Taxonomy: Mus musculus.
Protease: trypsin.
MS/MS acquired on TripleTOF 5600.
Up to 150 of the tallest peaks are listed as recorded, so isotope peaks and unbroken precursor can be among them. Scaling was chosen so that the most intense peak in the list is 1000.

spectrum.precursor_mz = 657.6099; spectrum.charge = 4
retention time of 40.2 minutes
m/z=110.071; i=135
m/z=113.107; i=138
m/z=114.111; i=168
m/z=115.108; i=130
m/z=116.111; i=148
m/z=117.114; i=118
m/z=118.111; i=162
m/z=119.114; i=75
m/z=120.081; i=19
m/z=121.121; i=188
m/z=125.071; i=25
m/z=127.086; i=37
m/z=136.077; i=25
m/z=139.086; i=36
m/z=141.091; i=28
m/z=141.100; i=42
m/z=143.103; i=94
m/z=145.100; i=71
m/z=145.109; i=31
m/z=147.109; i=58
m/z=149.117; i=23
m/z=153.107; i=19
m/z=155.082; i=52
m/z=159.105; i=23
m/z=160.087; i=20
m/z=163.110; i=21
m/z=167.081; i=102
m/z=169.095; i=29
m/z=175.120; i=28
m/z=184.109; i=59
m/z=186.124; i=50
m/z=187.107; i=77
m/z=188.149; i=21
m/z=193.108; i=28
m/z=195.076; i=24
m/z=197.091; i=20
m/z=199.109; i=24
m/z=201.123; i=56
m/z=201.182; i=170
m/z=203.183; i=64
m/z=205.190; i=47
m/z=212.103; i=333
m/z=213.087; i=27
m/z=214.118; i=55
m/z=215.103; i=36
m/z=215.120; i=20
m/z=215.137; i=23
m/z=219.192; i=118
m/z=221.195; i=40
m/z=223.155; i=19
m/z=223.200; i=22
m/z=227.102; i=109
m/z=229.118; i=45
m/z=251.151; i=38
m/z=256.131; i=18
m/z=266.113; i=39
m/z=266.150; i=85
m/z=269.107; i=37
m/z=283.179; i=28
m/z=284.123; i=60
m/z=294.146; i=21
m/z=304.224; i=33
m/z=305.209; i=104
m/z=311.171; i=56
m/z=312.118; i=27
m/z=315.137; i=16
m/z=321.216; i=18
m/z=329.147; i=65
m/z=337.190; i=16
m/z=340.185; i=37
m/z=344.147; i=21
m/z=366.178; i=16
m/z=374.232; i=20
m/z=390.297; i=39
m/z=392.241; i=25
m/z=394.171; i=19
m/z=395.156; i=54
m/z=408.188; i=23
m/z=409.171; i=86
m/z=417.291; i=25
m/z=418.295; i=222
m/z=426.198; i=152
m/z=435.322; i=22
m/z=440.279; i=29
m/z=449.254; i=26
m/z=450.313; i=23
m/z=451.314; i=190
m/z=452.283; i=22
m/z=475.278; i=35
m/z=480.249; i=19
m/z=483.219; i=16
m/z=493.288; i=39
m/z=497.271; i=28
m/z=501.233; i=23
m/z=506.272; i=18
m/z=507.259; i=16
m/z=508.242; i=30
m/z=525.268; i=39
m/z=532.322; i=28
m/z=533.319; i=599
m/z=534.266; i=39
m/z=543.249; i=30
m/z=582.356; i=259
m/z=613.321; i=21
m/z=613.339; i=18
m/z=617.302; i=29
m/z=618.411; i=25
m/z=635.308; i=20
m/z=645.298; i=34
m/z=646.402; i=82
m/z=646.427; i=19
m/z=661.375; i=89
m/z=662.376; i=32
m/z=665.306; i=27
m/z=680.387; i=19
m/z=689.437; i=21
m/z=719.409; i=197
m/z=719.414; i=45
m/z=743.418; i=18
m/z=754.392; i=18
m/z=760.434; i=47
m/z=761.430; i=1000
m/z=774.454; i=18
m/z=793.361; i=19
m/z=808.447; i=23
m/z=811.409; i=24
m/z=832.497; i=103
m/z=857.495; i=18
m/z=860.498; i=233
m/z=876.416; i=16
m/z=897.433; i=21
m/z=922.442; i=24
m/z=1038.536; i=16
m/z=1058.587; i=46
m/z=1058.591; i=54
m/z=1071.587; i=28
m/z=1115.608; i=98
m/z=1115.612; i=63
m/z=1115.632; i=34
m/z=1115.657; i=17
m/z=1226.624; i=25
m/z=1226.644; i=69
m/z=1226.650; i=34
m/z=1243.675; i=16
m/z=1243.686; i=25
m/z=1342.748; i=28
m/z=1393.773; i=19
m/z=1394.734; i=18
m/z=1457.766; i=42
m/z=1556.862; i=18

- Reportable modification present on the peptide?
  Yes. Reportable: an iTRAQ 8-plex tag on the N-terminus and an iTRAQ 8-plex tag on K18.

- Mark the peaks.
  451.314 = y1 | 582.356 = y2 | 719.414 = y3 | 832.497 = y4 | 1058.591 = y6 | 1115.612 = y7 | 1243.675 = y8 | 1342.748 = y9 | 1457.766 = y10 | 418.295 = b1 | 533.319 = b2 | 646.402 = b3 | 761.430 = b4 | 860.498 = b5 | 1071.587 = b7 | 1226.650 = y8-NH3 | 613.339 = y8-H2O^2 | 743.418 = b4-H2O | 390.297 = a1 | 618.411 = a3 | 127.086 = int(GP-CO) | 155.082 = int(GP) | 184.109 = int(PN-CO) | 186.124 = int(NV-CO) | 187.107 = int(DV-CO) | 199.109 = int(PE-CO) | 201.123 = int(DI-CO) | 212.103 = int(PN) | 214.118 = int(NV) | 215.103 = int(DV) | 223.155 = int(LH-CO) | 227.102 = int(PE) | 229.118 = int(DI) | 251.151 = int(LH) | 266.113 = int(GPE-H2O) | 269.107 = int(HM) | 284.123 = int(GPE) | 311.171 = int(VPN) | 329.147 = int(NVD) | 340.185 = int(PEL) | 426.198 = int(DVPN) | 110.071 = immonium H | 305.209 = intact tag | 113.107 = tag reporter | 114.111 = tag reporter | 115.108 = tag reporter | 116.111 = tag reporter | 117.114 = tag reporter | 118.111 = tag reporter | 119.114 = tag reporter | 121.121 = tag reporter | 215.120 = int(NV) 13C

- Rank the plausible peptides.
  (+304.21)-LDIDVPNVDVQGPELHMK(+304.21), probability 0.99

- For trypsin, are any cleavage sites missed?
  No.

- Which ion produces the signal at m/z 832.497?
  m/z 832.497, ion y4, the last 4 residues (LHMK), charge 1+.

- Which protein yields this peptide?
  AHNAK nucleoprotein (Ahnak, E9Q616), residues 858 to 875.

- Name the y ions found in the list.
  y1, y2, y3, y4, y6, y7, y8, y9 and y10.